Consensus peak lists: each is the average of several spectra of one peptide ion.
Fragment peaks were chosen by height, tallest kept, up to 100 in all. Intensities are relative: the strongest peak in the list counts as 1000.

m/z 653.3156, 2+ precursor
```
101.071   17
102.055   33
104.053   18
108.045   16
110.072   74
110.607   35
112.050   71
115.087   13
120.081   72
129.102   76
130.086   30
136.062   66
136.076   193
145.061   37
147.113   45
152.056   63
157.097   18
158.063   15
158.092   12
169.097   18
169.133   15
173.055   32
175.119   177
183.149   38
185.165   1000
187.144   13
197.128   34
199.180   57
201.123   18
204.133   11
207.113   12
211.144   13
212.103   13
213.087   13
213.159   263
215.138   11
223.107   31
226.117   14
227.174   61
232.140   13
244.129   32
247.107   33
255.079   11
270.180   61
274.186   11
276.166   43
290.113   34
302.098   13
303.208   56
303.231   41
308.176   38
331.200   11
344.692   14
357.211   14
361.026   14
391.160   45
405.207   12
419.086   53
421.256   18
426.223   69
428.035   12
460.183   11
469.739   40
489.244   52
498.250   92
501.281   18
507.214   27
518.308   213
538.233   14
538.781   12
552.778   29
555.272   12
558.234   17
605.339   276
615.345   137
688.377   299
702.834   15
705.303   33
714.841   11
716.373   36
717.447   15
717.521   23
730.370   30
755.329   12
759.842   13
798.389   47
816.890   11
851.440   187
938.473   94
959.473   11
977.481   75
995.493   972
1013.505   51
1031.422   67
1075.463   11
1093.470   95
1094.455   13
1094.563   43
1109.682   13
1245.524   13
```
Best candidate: LVGSYT[+79.9663]SPFVR [95%]
Elemental formula: C57H89N14O19P; From protein: Uncharacterized GST-like protein YibF (yibF, P0ACA1); Species: Escherichia coli
Assigned peaks:
| m/z | ion |
|---|---|
| 185.165 | a2 |
| 995.493 | y9-H3PO4 |
| 688.377 | y6-H3PO4 |
| 605.339 | y5 |
| 213.159 | b2 |
| 518.308 | y4 |
| 136.076 | imm. Y |
| 851.440 | y7-H3PO4 |
| 175.119 | y1 |
| 1093.470 | y9 |
| 938.473 | y8-H3PO4 |
| 498.250 | y9-H3PO4++ |
| 129.102 | int(VG-CO) |
| 120.081 | imm. F |
| 426.223 | y7-H3PO4++ |
| 270.180 | b3 |
| 1094.563 | y10-H3PO4 |
| 469.739 | y8-H3PO4++ |
| 145.061 | int(GS) |
| 244.129 | int(VGS) |
| 501.281 | y4-NH3 |
| 157.097 | int(VG) |
| 421.256 | y3 |
| 357.211 | b4 |
| 344.692 | y6-H3PO4++ |
| 538.233 | y9-H2O++ |
| 226.117 | int(VGS-H2O) |
| 1094.455 | y9 isotope |
| 158.092 | y1-NH3 |
| 274.186 | y2 |
| 1075.463 | y9-H2O |

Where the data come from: Taxonomy: Escherichia coli. Fragmentation = HCD.